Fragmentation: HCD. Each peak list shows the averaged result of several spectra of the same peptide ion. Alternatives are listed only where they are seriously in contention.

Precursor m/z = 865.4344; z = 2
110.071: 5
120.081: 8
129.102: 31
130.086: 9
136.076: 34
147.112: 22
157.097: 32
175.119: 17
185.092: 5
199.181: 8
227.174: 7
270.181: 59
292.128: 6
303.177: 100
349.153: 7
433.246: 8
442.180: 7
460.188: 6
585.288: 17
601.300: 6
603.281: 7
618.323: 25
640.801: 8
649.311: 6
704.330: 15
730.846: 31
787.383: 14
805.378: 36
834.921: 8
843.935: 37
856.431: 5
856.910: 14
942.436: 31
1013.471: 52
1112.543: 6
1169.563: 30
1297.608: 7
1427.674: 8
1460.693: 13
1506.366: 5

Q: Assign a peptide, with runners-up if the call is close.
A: (carb)-LIYQGVAHTTGGADQR (confident, 99%)

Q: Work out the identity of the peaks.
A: y2 = 303.18; b2 = 270.18; y10 = 1013.47; y8 = 805.38; immonium Y = 136.08; b1 = 157.10; y14²⁺ = 730.85; a1 = 129.10; y9 = 942.44; y12 = 1169.56; b5 = 618.32; y1 = 175.12; y12²⁺ = 585.29; y7 = 704.33; precursor-NH3²⁺ = 856.91; y15²⁺ = 787.38; y14 = 1460.69; y13-NH3²⁺ = 640.80; b14 = 1427.67; b3 = 433.25; y13 = 1297.61; int YQG = 349.15; y6 = 603.28; b5-NH3 = 601.30; y11 = 1112.54; y13²⁺ = 649.31; int YQ = 292.13; immonium H = 110.07; precursor-H2O²⁺ = 856.43

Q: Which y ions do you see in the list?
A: y1, y2, y6, y7, y8, y9, y10, y11, y12, y13, y14 and y15.